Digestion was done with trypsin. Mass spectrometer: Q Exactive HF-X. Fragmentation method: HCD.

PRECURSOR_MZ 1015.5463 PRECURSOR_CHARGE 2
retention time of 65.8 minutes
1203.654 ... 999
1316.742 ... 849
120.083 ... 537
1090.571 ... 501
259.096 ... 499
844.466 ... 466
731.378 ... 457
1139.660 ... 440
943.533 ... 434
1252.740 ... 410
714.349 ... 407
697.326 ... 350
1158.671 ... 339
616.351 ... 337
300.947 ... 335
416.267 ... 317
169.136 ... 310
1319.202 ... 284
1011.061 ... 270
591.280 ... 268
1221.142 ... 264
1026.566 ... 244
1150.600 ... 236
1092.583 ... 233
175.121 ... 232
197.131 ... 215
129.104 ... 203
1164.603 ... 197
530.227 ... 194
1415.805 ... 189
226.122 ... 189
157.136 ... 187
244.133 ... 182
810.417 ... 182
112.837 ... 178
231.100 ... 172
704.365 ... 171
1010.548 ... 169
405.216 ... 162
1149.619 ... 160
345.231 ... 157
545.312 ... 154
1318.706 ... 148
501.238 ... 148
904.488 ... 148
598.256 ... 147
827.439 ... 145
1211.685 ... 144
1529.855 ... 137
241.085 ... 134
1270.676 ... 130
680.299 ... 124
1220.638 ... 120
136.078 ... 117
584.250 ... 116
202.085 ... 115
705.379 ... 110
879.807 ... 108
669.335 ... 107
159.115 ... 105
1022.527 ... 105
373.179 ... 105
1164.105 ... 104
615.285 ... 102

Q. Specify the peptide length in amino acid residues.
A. It has 19 residues.

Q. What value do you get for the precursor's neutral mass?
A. Computed: 2029.078 Da. Method: (m/z − 1.00728) × 2.

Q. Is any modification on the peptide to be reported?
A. Yes (oxidation on M10).

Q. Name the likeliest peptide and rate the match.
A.
* AIDNSNVILM[Oxidation]VIDAEAGIR: confident, 99%

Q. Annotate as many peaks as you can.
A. a2 = 157.136, y1 = 175.121, internal NS = 202.085, y3 = 345.231, y4 = 416.267, b5 = 501.238, y5 = 545.312, b6-NH3 = 598.256, b6 = 615.285, y6 = 616.351, b7-NH3 = 697.326, b7 = 714.349, y7 = 731.378, b8-NH3 = 810.417, b8 = 827.439, y8 = 844.466, y9 = 943.533, y10-CH4SO = 1026.566, y10 = 1090.571, y11-CH4SO = 1139.660, y11 = 1203.654, y12-CH4SO = 1252.740, y12 = 1316.742, y13 = 1415.805, y14 = 1529.855

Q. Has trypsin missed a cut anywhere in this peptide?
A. No, none.

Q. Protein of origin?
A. GTPase Der (der, A0AB35G1F9, Leuconostoc gelidum), residues 255 to 273 (other genes whose proteins hold it: 1).

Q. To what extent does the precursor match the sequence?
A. m/z calculated: 1015.5330. Resulting error: +13.1 ppm.

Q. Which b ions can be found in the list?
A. b5, b6, b7 and b8.